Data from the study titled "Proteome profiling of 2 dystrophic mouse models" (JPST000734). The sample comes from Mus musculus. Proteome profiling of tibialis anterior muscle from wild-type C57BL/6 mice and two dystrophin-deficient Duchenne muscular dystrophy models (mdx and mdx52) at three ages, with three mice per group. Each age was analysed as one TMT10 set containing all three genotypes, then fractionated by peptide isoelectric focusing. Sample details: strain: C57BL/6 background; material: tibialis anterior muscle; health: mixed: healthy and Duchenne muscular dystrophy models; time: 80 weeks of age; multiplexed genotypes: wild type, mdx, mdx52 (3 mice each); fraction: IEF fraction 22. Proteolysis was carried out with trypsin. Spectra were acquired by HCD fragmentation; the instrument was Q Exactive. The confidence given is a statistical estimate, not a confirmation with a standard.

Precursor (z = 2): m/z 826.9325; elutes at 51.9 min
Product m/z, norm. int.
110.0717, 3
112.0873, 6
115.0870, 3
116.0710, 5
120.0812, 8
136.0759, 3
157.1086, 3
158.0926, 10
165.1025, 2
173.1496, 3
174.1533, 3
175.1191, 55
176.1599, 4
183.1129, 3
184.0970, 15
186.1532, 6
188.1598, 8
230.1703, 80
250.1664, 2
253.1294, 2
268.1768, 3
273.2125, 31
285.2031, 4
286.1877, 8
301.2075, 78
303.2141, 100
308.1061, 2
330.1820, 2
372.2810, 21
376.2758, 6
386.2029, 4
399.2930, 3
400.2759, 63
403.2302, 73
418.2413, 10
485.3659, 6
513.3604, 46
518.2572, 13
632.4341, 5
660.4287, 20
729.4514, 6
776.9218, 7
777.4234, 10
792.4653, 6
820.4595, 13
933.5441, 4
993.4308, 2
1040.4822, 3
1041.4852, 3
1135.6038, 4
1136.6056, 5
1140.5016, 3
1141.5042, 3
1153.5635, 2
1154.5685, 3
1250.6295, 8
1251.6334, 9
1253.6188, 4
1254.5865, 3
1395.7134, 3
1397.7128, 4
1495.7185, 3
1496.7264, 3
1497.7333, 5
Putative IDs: {"(tmt)-AVLFC(cam)LSDDK(succ)R": "very likely"}
Formula: C69[13C]4H118N17[15N]O23S
Theoretical neutral mass: 1651.8442 Da
Error: +3.7 ppm
Explained intensity: 69%
Bonds covered: 9 of 10
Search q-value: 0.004
From protein: Cofilin-2 (Cfl2, P45591)
Protein positions: 35-45
Neutral mass: 1651.850 Da
Order not fixed by the main ion series: S7-D8
Assigned peaks: [(112.0873, "imm. R-NH3"), (120.0812, "imm. F"), (157.1086, "y1-H2O"), (158.0926, "y1-NH3"), (175.1191, "y1"), (230.1703, "cleaved tag"), (273.2125, "a1"), (301.2075, "b1"), (308.1061, "int. FC(cam)"), (372.2810, "a2"), (386.2029, "y2-NH3"), (400.2759, "b2"), (403.2302, "y2"), (485.3659, "a3"), (513.3604, "b3"), (518.2572, "y3"), (632.4341, "a4"), (660.4287, "b4"), (792.4653, "a5"), (820.4595, "b5"), (933.5441, "b6"), (993.4308, "y7"), (1135.6038, "b8"), (1136.6056, "b8+i"), (1140.5016, "y8"), (1141.5042, "y8+i"), (1250.6295, "b9"), (1251.6334, "b9+i")]